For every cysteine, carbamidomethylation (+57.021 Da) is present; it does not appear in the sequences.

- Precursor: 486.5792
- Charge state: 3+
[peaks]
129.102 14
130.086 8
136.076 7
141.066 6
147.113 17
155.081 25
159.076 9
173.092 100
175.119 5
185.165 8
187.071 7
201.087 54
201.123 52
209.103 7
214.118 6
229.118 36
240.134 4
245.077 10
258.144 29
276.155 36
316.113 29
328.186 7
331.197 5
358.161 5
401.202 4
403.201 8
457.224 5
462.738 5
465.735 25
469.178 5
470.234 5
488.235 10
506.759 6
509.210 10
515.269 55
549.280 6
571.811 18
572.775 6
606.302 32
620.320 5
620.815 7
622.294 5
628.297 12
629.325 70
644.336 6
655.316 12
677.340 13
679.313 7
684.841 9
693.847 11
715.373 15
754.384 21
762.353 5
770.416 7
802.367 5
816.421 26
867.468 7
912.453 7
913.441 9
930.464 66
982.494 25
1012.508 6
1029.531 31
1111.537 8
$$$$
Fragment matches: y1-H2O+ at 129.102 | y1-NH3+ at 130.086 | y1+ at 147.113 | a2+ at 173.092 | b2+ at 201.087 | internal DI-CO at 201.123 | internal VN at 214.118 | internal DI at 229.118 | internal ED at 245.077 | y2-H2O+ at 258.144 | y2+ at 276.155 | b3+ at 316.113 | internal DIV at 328.186 | internal EDI at 358.161 | y8-NH3++ at 457.224 | y8++ at 465.735 | y4+ at 488.235 | y9-NH3++ at 506.759 | y9++ at 515.269 | y10++ at 571.811 | y11-H2O++ at 620.320 | y11-NH3++ at 620.815 | y11++ at 629.325 | y5+ at 644.336 | y12-H2O++ at 684.841 | y12++ at 693.847 | y6+ at 715.373 | y7+ at 816.421 | y8-H2O+ at 912.453 | y8-NH3+ at 913.441 | y8+ at 930.464 | y9-NH3+ at 1012.508 | y9+ at 1029.531
Interpretation: AEDIVNTARPDEK
ID confidence: firm
Explained intensity: 73%
Source protein: Alpha-actinin-4 (ACTN4, O43707)
Cleavage: one end was not made by the enzyme
Stretches of unproven order: P10-D11

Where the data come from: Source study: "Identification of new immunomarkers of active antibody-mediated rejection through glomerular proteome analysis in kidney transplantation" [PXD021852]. Source species: Homo sapiens. Experimental condition: material: laser-microdissected glomeruli from FFPE kidney allograft biopsy. Proteolytic enzyme: trypsin. The instrument used was Orbitrap Fusion Lumos.